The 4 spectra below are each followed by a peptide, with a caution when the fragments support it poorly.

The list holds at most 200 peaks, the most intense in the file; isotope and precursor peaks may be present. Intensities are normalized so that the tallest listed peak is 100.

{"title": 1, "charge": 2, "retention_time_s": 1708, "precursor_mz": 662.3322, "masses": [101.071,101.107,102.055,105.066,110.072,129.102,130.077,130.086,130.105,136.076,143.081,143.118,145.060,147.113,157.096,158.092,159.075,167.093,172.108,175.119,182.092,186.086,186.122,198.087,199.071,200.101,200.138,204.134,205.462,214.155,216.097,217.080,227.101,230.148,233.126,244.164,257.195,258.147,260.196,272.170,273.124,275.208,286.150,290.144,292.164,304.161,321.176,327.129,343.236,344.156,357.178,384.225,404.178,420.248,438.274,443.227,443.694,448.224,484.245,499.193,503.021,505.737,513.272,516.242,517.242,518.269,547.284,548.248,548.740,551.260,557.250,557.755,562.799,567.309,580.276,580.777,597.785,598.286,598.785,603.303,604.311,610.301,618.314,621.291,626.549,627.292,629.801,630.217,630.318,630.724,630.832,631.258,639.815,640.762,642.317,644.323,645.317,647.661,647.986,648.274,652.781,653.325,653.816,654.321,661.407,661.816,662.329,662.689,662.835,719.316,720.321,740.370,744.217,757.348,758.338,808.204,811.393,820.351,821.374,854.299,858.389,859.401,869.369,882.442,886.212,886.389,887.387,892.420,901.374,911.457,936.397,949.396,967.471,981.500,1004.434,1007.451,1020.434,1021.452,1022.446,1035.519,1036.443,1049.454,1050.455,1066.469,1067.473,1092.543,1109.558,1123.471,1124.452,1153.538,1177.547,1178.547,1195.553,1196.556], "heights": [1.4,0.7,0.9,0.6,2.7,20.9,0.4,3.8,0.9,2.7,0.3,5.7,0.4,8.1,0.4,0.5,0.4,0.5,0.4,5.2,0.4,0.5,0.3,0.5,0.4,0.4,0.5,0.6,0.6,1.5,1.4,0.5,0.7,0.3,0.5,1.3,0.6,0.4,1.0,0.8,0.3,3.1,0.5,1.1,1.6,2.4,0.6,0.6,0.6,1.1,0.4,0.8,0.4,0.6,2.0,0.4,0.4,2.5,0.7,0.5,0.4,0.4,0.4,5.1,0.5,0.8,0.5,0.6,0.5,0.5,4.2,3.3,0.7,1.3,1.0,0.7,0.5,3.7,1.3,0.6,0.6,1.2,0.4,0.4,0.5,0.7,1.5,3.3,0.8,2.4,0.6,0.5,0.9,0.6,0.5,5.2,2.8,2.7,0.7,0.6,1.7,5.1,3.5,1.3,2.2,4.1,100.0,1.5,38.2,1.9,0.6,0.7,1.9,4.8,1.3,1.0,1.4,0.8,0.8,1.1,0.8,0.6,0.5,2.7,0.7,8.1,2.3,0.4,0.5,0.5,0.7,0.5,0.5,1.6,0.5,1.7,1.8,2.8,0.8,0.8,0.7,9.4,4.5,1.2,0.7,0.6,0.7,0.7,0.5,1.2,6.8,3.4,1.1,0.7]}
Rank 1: [+57.0215]-IADREDEYKK [probable, 90%]
Elemental formula: C56H90N16O21; Cleavages seen: 8 of 9; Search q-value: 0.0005; From protein: Splicing factor 3B subunit 1 (SF3B1, O75533); Location: 112-121; Residues the ladder does not order: A2-D3
Identified fragments: imm. K = 101.11, imm. E = 102.06, y1-H2O+ = 129.10, y1-NH3+ = 130.09, y1-H2O+ M+1 = 130.11, imm. Y = 136.08, a1+ = 143.12, y1+ = 147.11, a2+ = 214.16, y2-H2O+ = 257.20, y2+ = 275.21, b3+ = 357.18, y3+ = 438.27, b7++ = 443.69, y7++ = 484.25, b4+ = 513.27, y4+ = 567.31, b9-H2O++ = 580.28, b9-H2O++ M+1 = 580.78, b5+ = 642.32, p-H2O++ = 653.33, p-NH3++ = 653.82, p-NH3++ M+1 = 654.32, p++ = 662.33, p++ M+1 = 662.84, b6+ = 757.35, y6+ = 811.39, a7+ = 858.39, b7-NH3+ = 869.37, b7+ = 886.39, b7+ M+1 = 887.39, y7+ = 967.47, a8+ = 1021.45, b8+ = 1049.45, b8+ M+1 = 1050.46, y9+ = 1153.54, b9+ = 1177.55, b9+ M+1 = 1178.55

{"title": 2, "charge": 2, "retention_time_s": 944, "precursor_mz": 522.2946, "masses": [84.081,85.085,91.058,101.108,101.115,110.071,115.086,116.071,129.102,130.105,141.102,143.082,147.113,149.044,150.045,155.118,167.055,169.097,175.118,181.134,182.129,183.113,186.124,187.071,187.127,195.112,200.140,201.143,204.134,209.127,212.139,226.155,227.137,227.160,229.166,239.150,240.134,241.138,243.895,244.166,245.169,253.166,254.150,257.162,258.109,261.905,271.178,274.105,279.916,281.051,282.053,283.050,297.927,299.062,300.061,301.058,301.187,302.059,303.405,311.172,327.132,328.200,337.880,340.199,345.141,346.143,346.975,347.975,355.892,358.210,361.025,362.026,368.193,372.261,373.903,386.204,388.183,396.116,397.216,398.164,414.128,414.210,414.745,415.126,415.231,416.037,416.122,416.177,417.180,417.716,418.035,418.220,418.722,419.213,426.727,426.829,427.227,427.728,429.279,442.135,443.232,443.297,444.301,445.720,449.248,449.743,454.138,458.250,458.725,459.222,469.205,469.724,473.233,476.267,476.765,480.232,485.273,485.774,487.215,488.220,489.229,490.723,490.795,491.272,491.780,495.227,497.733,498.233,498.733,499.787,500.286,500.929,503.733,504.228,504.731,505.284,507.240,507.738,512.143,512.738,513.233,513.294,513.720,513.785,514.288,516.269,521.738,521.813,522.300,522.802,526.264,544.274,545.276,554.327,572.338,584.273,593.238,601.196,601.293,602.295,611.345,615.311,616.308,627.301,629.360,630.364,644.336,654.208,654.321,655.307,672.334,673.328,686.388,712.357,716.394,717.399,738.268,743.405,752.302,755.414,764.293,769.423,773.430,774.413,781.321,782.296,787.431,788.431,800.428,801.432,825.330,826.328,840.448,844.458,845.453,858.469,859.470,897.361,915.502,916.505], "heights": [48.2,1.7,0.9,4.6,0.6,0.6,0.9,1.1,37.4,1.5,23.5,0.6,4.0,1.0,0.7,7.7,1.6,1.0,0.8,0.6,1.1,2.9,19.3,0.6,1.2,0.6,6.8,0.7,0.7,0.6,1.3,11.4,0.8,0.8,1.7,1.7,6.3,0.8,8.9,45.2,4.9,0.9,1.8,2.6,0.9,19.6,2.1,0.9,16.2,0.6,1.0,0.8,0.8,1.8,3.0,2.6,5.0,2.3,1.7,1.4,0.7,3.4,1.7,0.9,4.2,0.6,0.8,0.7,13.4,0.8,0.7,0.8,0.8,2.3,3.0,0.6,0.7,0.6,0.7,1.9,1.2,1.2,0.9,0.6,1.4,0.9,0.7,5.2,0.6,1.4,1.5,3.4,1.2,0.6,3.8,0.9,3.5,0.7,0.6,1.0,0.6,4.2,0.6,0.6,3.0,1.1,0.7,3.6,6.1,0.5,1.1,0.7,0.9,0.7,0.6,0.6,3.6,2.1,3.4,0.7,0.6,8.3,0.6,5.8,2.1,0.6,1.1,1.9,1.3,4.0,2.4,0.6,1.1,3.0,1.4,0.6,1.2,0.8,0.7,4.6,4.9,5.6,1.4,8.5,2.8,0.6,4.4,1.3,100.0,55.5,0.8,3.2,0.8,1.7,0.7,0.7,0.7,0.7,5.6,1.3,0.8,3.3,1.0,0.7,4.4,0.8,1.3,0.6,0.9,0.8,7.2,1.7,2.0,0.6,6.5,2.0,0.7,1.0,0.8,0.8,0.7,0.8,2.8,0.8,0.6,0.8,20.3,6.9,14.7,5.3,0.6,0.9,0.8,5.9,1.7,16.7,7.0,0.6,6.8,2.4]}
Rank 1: K[+57.0215]AASGEAKPK [outside chance, 30%]; else [+57.0215]-KAASGEAKPK [outside chance, 30%]; else KAASGE[+57.0215]AKPK [outside chance, 15%]
Identified fragments (first sequence): imm. K-NH3 = 84.08, imm. K-NH3 M+1 = 85.09, imm. K = 101.11, y1-H2O+ = 129.10, y1-H2O+ M+1 = 130.11, y1+ = 147.11, y2-H2O+ = 226.16, y2-NH3+ = 227.14, y2-H2O+ M+1 = 227.16, a2+ = 229.17, b2-H2O+ = 239.15, b2-NH3+ = 240.13, b2-NH3+ M+1 = 241.14, y2+ = 244.17, y2+ M+1 = 245.17, b2+ = 257.16, GEA internal = 258.11, SGE internal = 274.11, b3-NH3+ = 311.17, b3+ = 328.20, ASGE internal = 345.14, ASGE internal M+1 = 346.14, y3+ = 372.26, GEAK internal = 386.20, b4-H2O+ = 397.22, b4+ = 415.23, y4+ = 443.30, y4+ M+1 = 444.30, b9++ = 449.25, p-H2O++ = 513.29, p-NH3++ = 513.79, p-NH3++ M+1 = 514.29, p++ = 522.30, p++ M+1 = 522.80, y5-H2O+ = 554.33, y5+ = 572.34, b6-NH3+ = 584.27, b6+ = 601.29, b6+ M+1 = 602.30, y6-H2O+ = 611.35, y6+ = 629.36, y6+ M+1 = 630.36, a7+ = 644.34, b7-H2O+ = 654.32, b7-NH3+ = 655.31, b7+ = 672.33, y7+ = 716.39, y7+ M+1 = 717.40, y8-H2O+ = 769.42, y8+ = 787.43, y8+ M+1 = 788.43, b8+ = 800.43, b8+ M+1 = 801.43, y9-H2O+ = 840.45, y9+ = 858.47, y9+ M+1 = 859.47

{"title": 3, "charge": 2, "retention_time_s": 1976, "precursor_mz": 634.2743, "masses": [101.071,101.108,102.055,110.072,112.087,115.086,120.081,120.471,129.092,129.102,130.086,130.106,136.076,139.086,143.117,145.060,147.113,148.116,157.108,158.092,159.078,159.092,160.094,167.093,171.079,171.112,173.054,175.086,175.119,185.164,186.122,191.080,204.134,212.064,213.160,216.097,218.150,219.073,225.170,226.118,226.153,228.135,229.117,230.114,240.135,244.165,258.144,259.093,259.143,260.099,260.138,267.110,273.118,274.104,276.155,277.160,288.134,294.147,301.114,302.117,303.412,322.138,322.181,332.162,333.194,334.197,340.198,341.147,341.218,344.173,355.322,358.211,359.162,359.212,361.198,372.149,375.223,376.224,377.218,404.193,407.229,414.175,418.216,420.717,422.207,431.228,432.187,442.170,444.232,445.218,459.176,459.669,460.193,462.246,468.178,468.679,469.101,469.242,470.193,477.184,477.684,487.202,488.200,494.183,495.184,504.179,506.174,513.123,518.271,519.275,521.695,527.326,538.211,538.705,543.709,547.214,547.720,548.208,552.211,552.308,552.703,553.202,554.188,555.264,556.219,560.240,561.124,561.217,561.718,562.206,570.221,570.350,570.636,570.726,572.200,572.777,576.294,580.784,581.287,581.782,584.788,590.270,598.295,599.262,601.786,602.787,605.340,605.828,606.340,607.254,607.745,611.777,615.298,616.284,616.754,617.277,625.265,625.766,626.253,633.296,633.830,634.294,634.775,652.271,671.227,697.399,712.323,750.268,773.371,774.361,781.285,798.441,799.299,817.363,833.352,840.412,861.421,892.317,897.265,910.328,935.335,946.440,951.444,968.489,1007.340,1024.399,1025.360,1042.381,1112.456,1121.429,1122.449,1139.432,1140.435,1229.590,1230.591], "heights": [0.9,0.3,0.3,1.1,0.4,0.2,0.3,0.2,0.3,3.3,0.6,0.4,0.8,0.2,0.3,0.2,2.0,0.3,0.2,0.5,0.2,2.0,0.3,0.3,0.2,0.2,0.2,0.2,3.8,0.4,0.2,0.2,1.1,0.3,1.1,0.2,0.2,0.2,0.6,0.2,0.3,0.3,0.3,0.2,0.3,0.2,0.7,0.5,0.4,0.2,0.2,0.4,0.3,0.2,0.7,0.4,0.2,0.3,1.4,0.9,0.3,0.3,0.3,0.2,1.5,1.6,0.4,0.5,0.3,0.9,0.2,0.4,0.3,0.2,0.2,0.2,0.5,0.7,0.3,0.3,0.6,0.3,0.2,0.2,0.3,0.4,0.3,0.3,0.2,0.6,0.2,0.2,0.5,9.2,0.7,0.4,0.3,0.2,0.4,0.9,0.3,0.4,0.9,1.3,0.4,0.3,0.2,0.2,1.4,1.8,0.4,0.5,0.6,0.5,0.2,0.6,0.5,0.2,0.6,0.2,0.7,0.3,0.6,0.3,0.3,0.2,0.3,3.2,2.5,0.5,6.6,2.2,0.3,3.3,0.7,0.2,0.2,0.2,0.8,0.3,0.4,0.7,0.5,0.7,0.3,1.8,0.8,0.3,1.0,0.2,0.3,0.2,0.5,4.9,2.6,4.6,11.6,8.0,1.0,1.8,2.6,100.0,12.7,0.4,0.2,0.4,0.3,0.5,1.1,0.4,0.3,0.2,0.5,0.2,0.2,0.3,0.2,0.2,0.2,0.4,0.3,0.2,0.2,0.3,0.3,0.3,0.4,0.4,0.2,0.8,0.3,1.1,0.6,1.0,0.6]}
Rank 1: KPNEGADGQWK and a calcium ion in place of two protons (+37.947 Da), position not fixed by the fragments [probable, 90%]
From protein: SERPINE1 mRNA-binding protein 1 (SERBP1, Q8NC51); Location: 310-320
Identified fragments: imm. Q = 101.07, a1+ = 101.11, imm. E = 102.06, y1-H2O+ = 129.10, y1-NH3+ = 130.09, y1-H2O+ M+1 = 130.11, y1+ = 147.11, y1+ M+1 = 148.12, imm. W = 159.09, imm. W M+1 = 160.09, b2+ = 226.15, NEG internal = 301.11, b3-H2O+ = 322.18, y2+ = 333.19, b3+ = 340.20, NEGA internal = 372.15, b9-H2O++ = 459.18, b9-NH3++ = 459.67, b9++ = 468.18, b9++ M+1 = 468.68, b4+ = 469.24, y4+ = 518.27, y9++ = 521.70, b10-H2O++ = 552.21, b10-NH3++ = 552.70, b10-NH3++ M+1 = 553.20, b10++ = 561.22, b10++ M+1 = 561.72, y10++ = 570.22, y10++ M+1 = 570.73, p-H2O++ = 625.27, p-H2O++ M+1 = 625.77, b7+ = 750.27, y7-H2O+ = 781.29, y7+ = 799.30, y8-H2O+ = 910.33, b9+ = 935.34, y9-NH3+ = 1025.36, y9+ = 1042.38, b10+ = 1121.43, y10+ = 1139.43, y10+ M+1 = 1140.44

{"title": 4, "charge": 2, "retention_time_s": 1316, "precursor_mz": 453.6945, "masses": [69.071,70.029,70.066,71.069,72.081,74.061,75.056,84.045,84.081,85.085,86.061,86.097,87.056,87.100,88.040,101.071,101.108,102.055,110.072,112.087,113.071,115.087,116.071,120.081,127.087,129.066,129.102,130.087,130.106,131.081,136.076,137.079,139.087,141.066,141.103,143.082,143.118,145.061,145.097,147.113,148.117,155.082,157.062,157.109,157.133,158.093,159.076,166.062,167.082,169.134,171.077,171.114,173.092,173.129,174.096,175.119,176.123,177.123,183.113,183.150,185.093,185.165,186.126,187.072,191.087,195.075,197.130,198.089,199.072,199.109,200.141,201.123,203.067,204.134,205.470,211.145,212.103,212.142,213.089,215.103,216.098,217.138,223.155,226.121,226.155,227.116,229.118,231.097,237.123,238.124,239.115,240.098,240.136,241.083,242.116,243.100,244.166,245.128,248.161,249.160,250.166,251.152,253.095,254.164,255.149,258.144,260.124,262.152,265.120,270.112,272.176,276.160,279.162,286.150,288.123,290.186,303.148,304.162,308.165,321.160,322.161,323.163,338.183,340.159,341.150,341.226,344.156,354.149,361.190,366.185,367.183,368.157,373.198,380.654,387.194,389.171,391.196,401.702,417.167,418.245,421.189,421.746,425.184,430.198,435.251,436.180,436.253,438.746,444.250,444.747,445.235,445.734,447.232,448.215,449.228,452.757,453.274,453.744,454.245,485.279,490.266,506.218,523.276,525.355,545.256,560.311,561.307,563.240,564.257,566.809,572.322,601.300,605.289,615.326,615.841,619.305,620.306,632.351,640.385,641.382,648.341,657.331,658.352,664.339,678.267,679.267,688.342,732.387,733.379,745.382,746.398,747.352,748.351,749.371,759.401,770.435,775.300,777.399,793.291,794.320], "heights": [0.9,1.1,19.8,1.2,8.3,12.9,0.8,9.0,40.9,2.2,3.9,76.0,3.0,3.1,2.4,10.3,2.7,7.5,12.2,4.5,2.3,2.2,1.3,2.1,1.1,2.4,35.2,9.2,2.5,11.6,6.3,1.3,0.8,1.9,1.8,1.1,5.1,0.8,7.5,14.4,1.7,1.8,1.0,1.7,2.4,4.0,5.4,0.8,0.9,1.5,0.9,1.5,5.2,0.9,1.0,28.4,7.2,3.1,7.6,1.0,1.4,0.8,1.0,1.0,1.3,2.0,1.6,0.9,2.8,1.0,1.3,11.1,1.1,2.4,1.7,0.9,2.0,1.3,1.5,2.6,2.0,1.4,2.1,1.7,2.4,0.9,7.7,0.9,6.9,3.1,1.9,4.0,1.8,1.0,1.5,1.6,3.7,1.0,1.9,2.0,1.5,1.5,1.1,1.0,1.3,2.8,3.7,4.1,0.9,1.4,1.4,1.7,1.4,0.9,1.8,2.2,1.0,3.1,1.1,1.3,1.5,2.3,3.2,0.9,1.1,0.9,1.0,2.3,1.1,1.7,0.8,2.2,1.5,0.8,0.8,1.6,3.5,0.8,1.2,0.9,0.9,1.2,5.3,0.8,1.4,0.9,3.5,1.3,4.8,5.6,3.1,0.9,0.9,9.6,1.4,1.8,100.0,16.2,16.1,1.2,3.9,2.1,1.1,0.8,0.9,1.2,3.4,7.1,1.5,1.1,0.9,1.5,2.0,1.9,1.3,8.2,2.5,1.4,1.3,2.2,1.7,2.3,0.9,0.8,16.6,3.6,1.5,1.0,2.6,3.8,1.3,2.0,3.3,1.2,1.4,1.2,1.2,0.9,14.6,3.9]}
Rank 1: LDDD[+57.0215]SER [uncertain, 40%]; else LDDDSE[+57.0215]R [outside chance, 20%]; else LDD[+57.0215]DSER [outside chance, 10%]
Identified fragments (first sequence): imm. E-H2O = 84.05, imm. L/I = 86.10, imm. L/I M+1 = 87.10, imm. D = 88.04, imm. E = 102.06, imm. R-NH3 = 112.09, y1-H2O+ = 157.11, y1-NH3+ = 158.09, y1+ = 175.12, y1+ M+1 = 176.12, a2+ = 201.12, b2+ = 229.12, y2-H2O+ = 286.15, y2+ = 304.16, y3+ = 391.20, y4+ = 563.24, y5+ = 678.27, y5+ M+1 = 679.27, y6+ = 793.29

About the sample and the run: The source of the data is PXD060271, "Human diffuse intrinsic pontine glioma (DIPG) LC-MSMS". Taxonomy: Homo sapiens. Peptides were produced with trypsin as the protease. Instrument and fragmentation method: Q Exactive HF, HCD.